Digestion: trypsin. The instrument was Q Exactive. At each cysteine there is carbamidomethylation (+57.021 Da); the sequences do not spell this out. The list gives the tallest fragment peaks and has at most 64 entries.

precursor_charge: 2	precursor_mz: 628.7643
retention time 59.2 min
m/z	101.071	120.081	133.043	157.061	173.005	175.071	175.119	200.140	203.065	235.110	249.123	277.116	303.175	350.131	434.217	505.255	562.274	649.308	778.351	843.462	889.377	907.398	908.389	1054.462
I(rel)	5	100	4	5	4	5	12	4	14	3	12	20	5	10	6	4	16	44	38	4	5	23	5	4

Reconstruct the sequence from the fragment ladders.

For the precursor at m/z 628.7643 in charge state 2+, the neutral mass is 1255.514 Da.

y series | from C-terminus | start H2O + H+ (19.018):
y1 175.119: +156.101 = R
y2 303.175: +128.056 = Q
y3 434.217: +131.042 = M
y4 505.255: +71.038 = A
y5 562.274: +57.019 = G
y6 649.308: +87.034 = S
y7 778.351: +129.043 = E
y8 907.398: +129.047 = E
y9 1054.462: +147.064 = F
Beyond the last y ion, up to the whole peptide (MH+): 202.06 = a gap that may be A + M, or D + S (this step gives no order)

Start at 1.007 (a proton) and follow the b series from the N-terminus:
b2 203.065: +202.058 = a gap that may be A + M, or D + S (this step gives no order)
b3 350.131: +147.066 = F

Combined: <202.058>FEESGAMQR. These steps give only the mass of each gap.

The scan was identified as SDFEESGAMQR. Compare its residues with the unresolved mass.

SD weighs 202.059, for the gap of 202.058.
Its calculated mass is 1255.514 Da, and the precursor gives 1255.514.

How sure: secure, 99%
Annotation:
120.081: imm F
649.308: y6
778.351: y7
907.398: y8
277.116: internal FE
562.274: y5
203.065: b2
175.119: y1
249.123: internal FE-CO
350.131: b3
434.217: y3
101.071: imm Q
889.377: y8-H2O
175.071: a2
303.175: y2
505.255: y4
1054.462: y9